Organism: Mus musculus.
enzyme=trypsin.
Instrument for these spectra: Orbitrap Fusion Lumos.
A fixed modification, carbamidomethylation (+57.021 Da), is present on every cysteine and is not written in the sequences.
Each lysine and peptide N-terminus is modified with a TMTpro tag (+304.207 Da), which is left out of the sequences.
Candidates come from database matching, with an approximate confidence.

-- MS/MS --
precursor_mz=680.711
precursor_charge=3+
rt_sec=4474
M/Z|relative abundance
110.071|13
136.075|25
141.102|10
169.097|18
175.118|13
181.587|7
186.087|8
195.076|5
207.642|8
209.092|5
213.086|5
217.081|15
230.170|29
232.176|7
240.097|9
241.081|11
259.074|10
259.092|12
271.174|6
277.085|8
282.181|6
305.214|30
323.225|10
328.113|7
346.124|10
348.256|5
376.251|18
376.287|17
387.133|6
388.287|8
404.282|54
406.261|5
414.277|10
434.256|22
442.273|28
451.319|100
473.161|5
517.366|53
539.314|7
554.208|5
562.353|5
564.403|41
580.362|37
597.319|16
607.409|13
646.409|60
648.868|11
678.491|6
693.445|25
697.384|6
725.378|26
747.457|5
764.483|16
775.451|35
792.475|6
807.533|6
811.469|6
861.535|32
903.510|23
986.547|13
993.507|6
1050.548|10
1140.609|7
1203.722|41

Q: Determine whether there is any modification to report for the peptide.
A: Yep: oxidation on M6.

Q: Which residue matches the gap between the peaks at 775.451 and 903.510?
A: The difference is 128.059, which corresponds to glutamine (Q), residue mass 128.059.

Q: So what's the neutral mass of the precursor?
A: Result 2039.111 Da; calc: (m/z − 1.00728) × 3.

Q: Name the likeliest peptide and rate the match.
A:
1. VIEEQM[+15.9949]EPALEK: very high

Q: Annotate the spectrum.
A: y1 451.319; b3 646.409; b1 404.282; b2 517.366; y2 580.362; b4 775.451; y5 861.535; whole tag 305.214; y3 693.445; b5 903.510; PA internal 169.097; a1 376.287; y4 764.483; b6-CH4SO 986.547; EE internal 259.092; EE-H2O internal 241.081; M[+15.9949]E-H2O internal 259.074; PA-CO internal 141.102; b6 1050.548; M[+15.9949]E internal 277.085; PAL internal 282.181; y4-NH3 747.457; y2-H2O 562.353

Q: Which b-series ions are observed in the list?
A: b1, b2, b3, b4, b5 and b6.

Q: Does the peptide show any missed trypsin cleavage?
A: No missed sites.